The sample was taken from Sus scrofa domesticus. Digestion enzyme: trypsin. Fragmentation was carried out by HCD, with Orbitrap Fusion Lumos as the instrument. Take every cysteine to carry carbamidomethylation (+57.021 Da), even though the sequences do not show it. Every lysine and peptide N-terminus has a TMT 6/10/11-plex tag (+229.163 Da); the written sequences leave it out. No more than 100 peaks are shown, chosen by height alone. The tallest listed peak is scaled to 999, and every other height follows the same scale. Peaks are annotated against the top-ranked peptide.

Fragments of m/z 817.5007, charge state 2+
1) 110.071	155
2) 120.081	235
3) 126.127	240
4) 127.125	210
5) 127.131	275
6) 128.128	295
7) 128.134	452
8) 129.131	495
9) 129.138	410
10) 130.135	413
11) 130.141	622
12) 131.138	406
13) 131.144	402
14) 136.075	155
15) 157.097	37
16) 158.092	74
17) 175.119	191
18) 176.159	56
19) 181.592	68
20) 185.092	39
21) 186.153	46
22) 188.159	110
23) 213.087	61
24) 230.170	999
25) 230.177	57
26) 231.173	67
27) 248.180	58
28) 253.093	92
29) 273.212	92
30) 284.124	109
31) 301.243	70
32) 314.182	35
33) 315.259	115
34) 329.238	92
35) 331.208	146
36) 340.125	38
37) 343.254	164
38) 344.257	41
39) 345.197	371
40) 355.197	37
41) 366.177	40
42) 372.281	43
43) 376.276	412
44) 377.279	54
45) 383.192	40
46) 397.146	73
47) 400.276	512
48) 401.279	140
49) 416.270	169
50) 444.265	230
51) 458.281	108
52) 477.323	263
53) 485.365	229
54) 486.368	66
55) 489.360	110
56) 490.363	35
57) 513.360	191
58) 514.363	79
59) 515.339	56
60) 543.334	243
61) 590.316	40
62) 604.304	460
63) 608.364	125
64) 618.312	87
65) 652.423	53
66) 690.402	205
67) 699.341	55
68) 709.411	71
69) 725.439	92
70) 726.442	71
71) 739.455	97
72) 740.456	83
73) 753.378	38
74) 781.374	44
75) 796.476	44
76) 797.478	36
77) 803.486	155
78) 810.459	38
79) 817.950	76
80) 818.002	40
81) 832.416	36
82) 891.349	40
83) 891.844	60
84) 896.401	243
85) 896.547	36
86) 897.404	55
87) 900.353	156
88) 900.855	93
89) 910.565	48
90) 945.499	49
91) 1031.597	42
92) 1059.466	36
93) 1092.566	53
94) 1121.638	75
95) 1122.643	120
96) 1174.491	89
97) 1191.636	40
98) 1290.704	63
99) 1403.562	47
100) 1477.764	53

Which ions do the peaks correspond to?
230.170 → tag ion
130.141 → tag reporter
400.276 → b2
129.131 → tag reporter
128.134 → tag reporter
130.135 → tag reporter
376.276 → y1
129.138 → tag reporter
131.138 → tag reporter
131.144 → tag reporter
128.128 → tag reporter
127.131 → tag reporter
126.127 → tag reporter
485.365 → a3
127.125 → tag reporter
513.360 → b3
343.254 → b1
136.075 → Y immonium
401.279 → b2 M+1
315.259 → a1
489.360 → y2
284.124 → int PDA
739.455 → y4
725.439 → b5
740.456 → y4 M+1
514.363 → b3 M+1
1121.638 → y8
726.442 → b5 M+1
231.173 → tag ion M+1
486.368 → a3 M+1
377.279 → y1 M+1
652.423 → y3
796.476 → b6
372.281 → a2
344.257 → b1 M+1
383.192 → int GIPD
797.478 → b6 M+1
490.363 → y2 M+1

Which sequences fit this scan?
LGIPDAVSYIK (99%)
Likely also present: DVVFLIDGSEGVR, 2+, precursor 817.95. Ions: y1 175.119, y3 331.208, b2 444.265, b3 543.334, y6 604.304, b4 690.402, b5 803.486, y8 832.416, y9 945.499, b7 1031.597, y10 1092.566, y11 1191.636, y12 1290.704